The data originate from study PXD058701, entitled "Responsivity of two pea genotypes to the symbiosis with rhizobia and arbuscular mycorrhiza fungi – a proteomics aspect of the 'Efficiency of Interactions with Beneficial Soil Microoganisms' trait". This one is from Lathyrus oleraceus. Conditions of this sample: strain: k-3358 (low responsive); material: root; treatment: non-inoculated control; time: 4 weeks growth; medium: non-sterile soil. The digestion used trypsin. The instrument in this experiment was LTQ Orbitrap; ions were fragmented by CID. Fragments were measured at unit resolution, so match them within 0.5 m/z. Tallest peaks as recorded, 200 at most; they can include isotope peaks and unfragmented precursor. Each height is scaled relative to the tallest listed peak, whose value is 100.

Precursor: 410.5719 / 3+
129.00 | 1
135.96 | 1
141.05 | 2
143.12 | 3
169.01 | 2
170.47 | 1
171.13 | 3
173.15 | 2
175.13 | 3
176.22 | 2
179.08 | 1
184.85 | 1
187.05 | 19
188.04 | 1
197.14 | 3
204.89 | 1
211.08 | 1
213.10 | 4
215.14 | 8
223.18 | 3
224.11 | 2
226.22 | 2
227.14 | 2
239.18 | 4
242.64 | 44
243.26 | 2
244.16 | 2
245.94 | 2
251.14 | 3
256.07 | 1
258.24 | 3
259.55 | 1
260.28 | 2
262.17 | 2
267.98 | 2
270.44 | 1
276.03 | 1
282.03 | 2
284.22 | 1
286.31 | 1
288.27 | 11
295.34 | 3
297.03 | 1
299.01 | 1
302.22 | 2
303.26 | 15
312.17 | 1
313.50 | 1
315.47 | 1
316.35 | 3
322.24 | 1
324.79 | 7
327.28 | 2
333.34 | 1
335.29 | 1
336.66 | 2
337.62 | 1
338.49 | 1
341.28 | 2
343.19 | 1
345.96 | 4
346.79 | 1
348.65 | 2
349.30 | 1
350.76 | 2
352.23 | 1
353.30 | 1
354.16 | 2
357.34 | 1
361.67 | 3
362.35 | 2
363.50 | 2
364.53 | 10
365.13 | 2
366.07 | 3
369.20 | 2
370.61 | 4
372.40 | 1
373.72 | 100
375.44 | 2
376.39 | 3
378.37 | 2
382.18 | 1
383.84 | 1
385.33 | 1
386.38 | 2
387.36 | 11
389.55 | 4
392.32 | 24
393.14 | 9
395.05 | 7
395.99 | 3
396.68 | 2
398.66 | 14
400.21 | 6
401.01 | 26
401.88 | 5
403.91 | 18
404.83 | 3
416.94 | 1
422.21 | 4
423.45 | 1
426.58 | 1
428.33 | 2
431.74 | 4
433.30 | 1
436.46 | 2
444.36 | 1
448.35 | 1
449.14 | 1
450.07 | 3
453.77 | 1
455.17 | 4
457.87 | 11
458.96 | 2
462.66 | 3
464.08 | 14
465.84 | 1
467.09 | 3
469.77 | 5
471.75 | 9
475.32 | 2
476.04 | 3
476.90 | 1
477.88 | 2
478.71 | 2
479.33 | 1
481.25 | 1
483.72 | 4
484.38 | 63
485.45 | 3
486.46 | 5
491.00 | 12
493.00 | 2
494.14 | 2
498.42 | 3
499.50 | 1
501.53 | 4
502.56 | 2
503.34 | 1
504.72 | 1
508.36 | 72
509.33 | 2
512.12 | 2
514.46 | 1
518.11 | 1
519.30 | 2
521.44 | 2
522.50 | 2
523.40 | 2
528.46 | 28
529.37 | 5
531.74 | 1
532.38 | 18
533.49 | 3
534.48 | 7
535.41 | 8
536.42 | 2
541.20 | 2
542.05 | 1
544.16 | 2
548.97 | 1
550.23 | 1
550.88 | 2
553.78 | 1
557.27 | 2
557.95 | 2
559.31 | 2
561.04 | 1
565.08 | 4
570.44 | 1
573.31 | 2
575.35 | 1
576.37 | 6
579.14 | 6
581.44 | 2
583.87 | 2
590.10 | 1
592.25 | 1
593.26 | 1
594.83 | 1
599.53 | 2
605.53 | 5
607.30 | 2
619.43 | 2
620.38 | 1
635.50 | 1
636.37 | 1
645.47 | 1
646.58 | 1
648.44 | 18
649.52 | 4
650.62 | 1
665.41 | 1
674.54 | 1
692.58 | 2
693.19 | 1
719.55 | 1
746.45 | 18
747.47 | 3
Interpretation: TIRYPDPVIR
Match confidence: very high
Modified residues: none; Elemental formula: C56H92N16O15; Precursor mass error: +0.9 ppm; Matched intensity: 39%; Cleavages seen: 5 of 9; Precursor neutral mass: 1228.694 Da
Fragment assignments:
- y1, 175.13
- b2, 215.14
- y4^2, 242.64
- y2, 288.27
- b6^2, 373.72
- y3, 387.36
- b8^2, 471.75
- y4, 484.38
- y4 13C, 485.45
- y8^2, 508.36
- b9^2, 528.46
- b6, 746.45
- b6 13C, 747.47